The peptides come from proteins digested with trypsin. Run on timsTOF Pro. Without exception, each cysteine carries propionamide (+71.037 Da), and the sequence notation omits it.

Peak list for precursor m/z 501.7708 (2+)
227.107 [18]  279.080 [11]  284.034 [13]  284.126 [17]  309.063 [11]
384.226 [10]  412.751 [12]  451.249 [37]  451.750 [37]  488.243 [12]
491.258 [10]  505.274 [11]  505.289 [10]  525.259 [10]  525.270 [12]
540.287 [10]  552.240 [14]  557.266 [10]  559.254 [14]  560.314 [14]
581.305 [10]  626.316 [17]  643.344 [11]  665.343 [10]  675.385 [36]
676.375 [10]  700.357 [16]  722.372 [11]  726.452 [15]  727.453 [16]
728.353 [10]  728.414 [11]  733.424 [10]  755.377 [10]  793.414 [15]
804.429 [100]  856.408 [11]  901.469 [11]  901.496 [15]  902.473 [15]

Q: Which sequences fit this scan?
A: TPEGLQMVK (confident)

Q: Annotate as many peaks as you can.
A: PEG internal at 284.126 | y8^2+ at 451.249 | y8^2+ isotope at 451.750 | y4 at 505.274 | b6 at 626.316 | y6 at 675.385 | y7 at 804.429 | b8 at 856.408 | y8 at 901.469

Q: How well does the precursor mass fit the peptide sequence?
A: From the calculated m/z, 501.7681, an error of +5.5 ppm follows.

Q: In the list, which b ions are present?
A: b6 and b8.

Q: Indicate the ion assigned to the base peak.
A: Ion y7 is the peak at m/z 804.429: the last 7 residues (EGLQMVK), charge 1+.

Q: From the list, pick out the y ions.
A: y4, y6, y7 and y8.